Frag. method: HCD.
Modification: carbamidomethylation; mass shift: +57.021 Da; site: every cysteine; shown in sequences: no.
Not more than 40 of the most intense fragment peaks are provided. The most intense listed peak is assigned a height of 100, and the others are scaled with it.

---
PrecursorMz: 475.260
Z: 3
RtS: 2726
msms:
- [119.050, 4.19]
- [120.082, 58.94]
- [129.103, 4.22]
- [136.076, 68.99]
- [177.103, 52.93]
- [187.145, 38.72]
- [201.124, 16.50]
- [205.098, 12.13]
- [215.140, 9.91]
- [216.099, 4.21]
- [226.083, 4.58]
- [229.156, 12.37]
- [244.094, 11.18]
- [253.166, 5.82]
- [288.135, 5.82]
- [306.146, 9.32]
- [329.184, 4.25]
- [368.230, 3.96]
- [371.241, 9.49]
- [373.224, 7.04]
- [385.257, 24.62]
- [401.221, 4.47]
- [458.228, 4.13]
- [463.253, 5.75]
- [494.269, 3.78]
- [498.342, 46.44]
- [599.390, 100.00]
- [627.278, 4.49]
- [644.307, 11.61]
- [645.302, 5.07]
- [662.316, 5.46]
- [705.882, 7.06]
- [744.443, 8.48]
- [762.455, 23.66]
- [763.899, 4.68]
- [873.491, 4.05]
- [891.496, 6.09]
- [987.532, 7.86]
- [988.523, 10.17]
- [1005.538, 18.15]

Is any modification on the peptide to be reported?
Nope.

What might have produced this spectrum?
GFTINEYTIRPL (confidence 99%)

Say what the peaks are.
[(599.390, "y5"), (136.076, "immonium Y"), (120.082, "immonium F"), (177.103, "a2"), (498.342, "y4"), (187.145, "int TI-28"), (385.257, "y3"), (762.455, "y6"), (1005.538, "y8"), (229.156, "y2"), (205.098, "b2"), (644.307, "b6-18"), (244.094, "int NE"), (215.140, "int TI"), (371.241, "int TIR"), (306.146, "b3"), (744.443, "y6-18"), (987.532, "y8-18"), (891.496, "y7"), (288.135, "b3-18"), (662.316, "b6"), (226.083, "int NE-18"), (401.221, "b4-18"), (329.184, "int TIN"), (216.099, "int NE-28"), (458.228, "int TINE"), (873.491, "y7-18"), (368.230, "y3-17"), (494.269, "y8-18(2+)")]

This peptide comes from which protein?
DNA polymerase beta (POLB, P06746), residues 290 to 301.